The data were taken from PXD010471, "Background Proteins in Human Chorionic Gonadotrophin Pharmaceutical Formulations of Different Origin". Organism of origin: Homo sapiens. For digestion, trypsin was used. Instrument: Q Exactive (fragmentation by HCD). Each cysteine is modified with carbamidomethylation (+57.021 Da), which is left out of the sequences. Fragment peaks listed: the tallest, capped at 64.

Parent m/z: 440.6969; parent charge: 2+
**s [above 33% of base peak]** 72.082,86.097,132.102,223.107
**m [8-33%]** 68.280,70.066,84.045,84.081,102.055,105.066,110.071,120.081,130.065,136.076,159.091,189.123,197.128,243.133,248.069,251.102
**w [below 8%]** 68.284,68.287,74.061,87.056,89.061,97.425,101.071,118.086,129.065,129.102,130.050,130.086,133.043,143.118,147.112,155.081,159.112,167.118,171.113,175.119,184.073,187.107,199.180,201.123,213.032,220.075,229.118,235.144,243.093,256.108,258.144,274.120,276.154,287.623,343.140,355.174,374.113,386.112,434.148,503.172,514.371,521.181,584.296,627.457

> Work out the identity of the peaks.
y1 +L (132.102), b2 +SC (248.069), b3 +W (434.148), b4 +S (521.181), y2-H2O (243.133), b4-H2O (503.172), a2 (220.075), int(SV-CO) (159.112), int(SV) (187.107), int(VE-CO) (201.123), int(VE) (229.118), int(WS-H2O) (256.108), int(WS) (274.120), immonium V (72.082), immonium E-H2O (84.045), immonium L/I (86.097), immonium E (102.055), immonium C(cam) (133.043), immonium W (159.091)

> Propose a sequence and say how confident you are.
{"SCWSVEL": "85%", "other": "15%"}

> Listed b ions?
b2, b3 and b4.